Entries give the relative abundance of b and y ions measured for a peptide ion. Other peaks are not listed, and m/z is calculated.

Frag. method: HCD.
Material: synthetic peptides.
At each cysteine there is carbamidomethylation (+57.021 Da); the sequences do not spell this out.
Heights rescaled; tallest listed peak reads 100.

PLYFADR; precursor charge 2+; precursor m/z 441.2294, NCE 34
- 671.315, 100 (y(5))
- 175.119, 59 (y(1))
- 784.399, 54 (y(6))
- 508.251, 34 (y(4))
- 211.144, 25 (b(2))
- 361.183, 10 (y(3))
- 374.207, 2 (b(3))

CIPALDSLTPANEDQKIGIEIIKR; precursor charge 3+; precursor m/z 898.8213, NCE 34
- 175.119, 100 (y(1))
- 862.489, 91 (y(15)++)
- 1723.970, 66 (y(15))
- 828.530, 58 (y(7))
- 941.614, 45 (y(8))
- 274.122, 33 (b(2))
- 1211.171, 30 (y(22)++)
- 913.013, 27 (y(16)++)
- 1197.768, 26 (y(10))
- 1070.584, 22 (y(19)++)
- 771.509, 18 (y(6))
- 1069.709, 18 (y(9))
- 658.425, 16 (y(5))
- 778.444, 16 (y(13)++)
- 1825.018, 15 (y(16))
- 1013.071, 14 (y(18)++)
- 529.382, 13 (y(4))
- 1312.795, 12 (y(11))
- 1441.837, 11 (y(12))
- 1127.126, 11 (y(20)++)

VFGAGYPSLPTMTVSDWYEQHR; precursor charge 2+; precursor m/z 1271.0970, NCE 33
- 1649.738, 100 (y(13))
- 918.422, 96 (y(6))
- 175.119, 54 (y(1))
- 1219.549, 46 (y(9))
- 1120.481, 43 (y(8))
- 440.236, 42 (y(3))
- 304.166, 38 (b(3))
- 1320.597, 37 (y(10))
- 1946.906, 25 (y(16))
- 732.342, 17 (y(5))
- 312.178, 17 (y(2))

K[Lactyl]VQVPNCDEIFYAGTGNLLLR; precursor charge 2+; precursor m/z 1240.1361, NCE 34
- 428.250, 100 (b(3))
- 300.192, 60 (b(2))
- 1224.674, 30 (y(11))
- 914.542, 27 (y(9))
- 1077.605, 25 (y(10))
- 843.505, 20 (y(8))
- 527.319, 15 (b(4))
- 1337.758, 15 (y(12))
- 175.119, 14 (y(1))
- 1466.800, 13 (y(13))
- 1581.827, 8 (y(14))
- 786.483, 7 (y(7))
- 685.436, 6 (y(6))
- 401.287, 6 (y(3))
- 514.371, 3 (y(4))

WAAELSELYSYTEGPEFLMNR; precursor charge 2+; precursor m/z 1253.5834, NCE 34
- 963.472, 100 (y(8))
- 175.119, 97 (y(1))
- 1443.657, 92 (y(12))
- 329.161, 78 (b(3))
- 1356.625, 65 (y(11))
- 258.124, 63 (b(2))
- 1193.562, 63 (y(10))
- 1606.721, 50 (y(13))
- 680.355, 50 (y(5))
- 458.203, 47 (b(4))
- 533.286, 32 (y(4))
- 1092.514, 28 (y(9))
- 906.450, 27 (y(7))

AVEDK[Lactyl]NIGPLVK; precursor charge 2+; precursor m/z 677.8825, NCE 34
- 513.340, 100 (y(5))
- 147.113, 62 (y(1))
- 1184.652, 56 (y(10))
- 171.113, 51 (b(2))
- 1055.609, 37 (y(9))
- 456.318, 37 (y(4))
- 740.466, 34 (y(7))
- 626.424, 32 (y(6))
- 1109.584, 31 (b(10))
- 940.583, 28 (y(8))
- 246.181, 25 (y(2))
- 415.182, 6 (b(4))

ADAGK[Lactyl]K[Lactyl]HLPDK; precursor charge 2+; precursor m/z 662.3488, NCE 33
- 359.193, 100 (y(3))
- 569.317, 60 (y(9)++)
- 965.505, 30 (b(8))
- 809.452, 27 (y(6))
- 852.421, 27 (b(7))
- 533.798, 26 (y(8)++)
- 472.277, 24 (y(4))
- 187.071, 24 (b(2))
- 1066.589, 23 (y(8))
- 147.113, 20 (y(1))
- 262.140, 18 (y(2))
- 609.336, 18 (y(5))
- 626.830, 17 (y(10)++)
- 1137.626, 10 (y(9))
- 1009.568, 9 (y(7))
- 515.246, 8 (b(5))
- 258.108, 7 (b(3))
- 715.362, 7 (b(6))
- 505.287, 6 (y(7)++)
- 1177.585, 6 (b(10))
- 315.130, 4 (b(4))
- 1252.653, 2 (y(10))
- 1062.558, 1 (b(9))
- 405.229, 1 (y(6)++)
- 426.714, 1 (b(7)++)